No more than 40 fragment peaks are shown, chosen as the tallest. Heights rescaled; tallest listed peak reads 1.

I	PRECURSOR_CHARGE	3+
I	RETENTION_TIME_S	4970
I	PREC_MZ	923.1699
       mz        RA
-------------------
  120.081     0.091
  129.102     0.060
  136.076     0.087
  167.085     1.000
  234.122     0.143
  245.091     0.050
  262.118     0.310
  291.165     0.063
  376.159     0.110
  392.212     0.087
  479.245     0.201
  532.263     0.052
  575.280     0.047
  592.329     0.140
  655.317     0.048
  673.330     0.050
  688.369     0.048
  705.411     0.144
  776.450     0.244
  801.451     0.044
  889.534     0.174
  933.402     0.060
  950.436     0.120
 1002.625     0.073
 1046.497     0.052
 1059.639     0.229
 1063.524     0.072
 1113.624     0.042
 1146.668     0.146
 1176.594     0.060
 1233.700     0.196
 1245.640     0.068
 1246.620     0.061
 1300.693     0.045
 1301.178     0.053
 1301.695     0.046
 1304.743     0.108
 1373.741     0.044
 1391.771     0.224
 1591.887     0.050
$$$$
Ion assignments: y3 +GSK at 291.165, y4 +T at 392.212, y5 +S at 479.245, y6 +L at 592.329, y7 +L at 705.411, y8 +A at 776.450, y9 +I at 889.534, y10 +L at 1002.625, y11 +G at 1059.639, y12 +S at 1146.668, y13 +S at 1233.700, y14 +A at 1304.743, y15 +S at 1391.771, y17 +SI at 1591.887, b2 +NF at 262.118, b3 +N at 376.159, b6 +PTV at 673.330, b8 +NY at 950.436, b9 +I at 1063.524, b10 +L at 1176.594, y1-H2O at 129.102, b2-NH3 at 245.091, b6-H2O at 655.317, b8-NH3 at 933.402, b9-NH3 at 1046.497, b11-H2O at 1245.640, b11-NH3 at 1246.620, a2 at 234.122, internal PTVNY at 575.280, internal PTVNYI at 688.369, imm(F) at 120.081, imm(Y) at 136.076
Shortlist: {"NFNPTVNYILSISASSGLIALLSTGSK": "99%"}
Theoretical neutral mass: 2766.4804 Da
Matched intensity: 73%
Backbone bonds with an ion: 19 of 26
Organism: Homo sapiens
Precursor neutral mass: 2766.488 Da
Residues whose order the peaks leave open: N1-F2, P4-V6, N7-Y8, S11-I12, G25-K27

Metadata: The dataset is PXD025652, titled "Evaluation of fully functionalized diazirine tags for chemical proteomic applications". Sample from Homo sapiens. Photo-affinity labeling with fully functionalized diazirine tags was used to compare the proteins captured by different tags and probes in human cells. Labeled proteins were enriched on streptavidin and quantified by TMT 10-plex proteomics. The digestion used trypsin. Fragment spectra were generated by HCD and measured on Orbitrap Fusion Lumos.